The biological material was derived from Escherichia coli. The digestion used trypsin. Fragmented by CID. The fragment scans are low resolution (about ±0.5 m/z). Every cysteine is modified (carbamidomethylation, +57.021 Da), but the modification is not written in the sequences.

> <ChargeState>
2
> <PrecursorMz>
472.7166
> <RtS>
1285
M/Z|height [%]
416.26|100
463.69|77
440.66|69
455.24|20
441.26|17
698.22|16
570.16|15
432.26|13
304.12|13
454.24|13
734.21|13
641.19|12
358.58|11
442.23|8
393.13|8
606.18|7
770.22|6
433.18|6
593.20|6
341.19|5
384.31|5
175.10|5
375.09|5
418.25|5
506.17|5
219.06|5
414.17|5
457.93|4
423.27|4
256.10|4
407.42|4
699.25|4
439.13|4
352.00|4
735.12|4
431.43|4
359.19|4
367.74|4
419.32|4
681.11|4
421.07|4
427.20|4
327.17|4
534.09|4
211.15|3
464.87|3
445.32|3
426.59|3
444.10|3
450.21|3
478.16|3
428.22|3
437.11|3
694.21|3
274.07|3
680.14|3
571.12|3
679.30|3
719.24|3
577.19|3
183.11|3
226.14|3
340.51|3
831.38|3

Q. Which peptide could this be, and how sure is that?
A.
1. M(ox)VQHEER (confidence 0.98)

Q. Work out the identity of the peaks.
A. prec-H2O 2+ at 463.69, y(5) at 698.22, y(4) at 570.16, y(2) at 304.12, b(5) at 641.19, b(6) at 770.22, y(3) at 433.18, y(1) at 175.10, b(3) at 375.09, a(2) at 219.06, y(5) isotope at 699.25, y(4) isotope at 571.12

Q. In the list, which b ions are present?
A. b3, b5 and b6.